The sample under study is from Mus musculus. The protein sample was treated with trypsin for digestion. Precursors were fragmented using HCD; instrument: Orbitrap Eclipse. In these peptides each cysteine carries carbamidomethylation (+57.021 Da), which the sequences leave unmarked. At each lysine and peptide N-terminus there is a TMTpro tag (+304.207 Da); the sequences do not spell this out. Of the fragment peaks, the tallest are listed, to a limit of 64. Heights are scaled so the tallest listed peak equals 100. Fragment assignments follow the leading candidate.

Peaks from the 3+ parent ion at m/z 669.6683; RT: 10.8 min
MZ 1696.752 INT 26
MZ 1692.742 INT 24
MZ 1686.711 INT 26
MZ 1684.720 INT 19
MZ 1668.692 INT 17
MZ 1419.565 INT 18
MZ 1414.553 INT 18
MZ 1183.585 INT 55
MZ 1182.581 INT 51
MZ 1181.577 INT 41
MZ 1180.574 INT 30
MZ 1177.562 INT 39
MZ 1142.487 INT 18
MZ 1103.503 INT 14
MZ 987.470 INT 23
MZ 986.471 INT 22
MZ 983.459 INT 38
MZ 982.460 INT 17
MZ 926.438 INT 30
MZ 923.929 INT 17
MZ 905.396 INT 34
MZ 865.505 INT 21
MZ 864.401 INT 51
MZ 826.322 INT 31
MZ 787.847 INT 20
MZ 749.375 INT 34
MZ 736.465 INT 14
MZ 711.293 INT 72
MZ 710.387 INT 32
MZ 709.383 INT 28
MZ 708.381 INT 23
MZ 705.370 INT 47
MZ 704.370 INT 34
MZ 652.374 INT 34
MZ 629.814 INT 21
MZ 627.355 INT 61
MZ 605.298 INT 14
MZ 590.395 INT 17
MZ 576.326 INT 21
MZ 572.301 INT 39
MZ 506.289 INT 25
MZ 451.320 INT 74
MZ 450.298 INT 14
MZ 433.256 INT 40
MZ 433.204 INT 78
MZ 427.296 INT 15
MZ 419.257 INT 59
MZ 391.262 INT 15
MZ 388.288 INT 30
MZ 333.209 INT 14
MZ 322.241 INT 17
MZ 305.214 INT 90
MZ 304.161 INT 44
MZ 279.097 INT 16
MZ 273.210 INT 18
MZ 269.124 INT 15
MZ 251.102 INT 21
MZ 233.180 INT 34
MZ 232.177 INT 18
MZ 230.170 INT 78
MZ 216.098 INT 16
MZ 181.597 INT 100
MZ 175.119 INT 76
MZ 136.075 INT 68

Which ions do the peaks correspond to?
mz,ion
451.320,y1 +K
736.465,y3 +ER
865.505,y4 +E
433.256,y4++
572.301,y6++ +YD
629.814,y7++ +D
419.257,b1 +N
506.289,b2 +S
749.375,b4 +QD
864.401,b5 +D
1142.487,b7 +YD
590.395,y2-NH3
391.262,a1
136.075,Y immonium
305.214,intact tag

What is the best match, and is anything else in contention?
{"NSQDDYDEERK": 0.99}

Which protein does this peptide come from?
Signal recognition particle subunit SRP72 (Srp72, F8VQC1), residues 138 to 148.

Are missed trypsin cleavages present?
1 left uncut: after R10.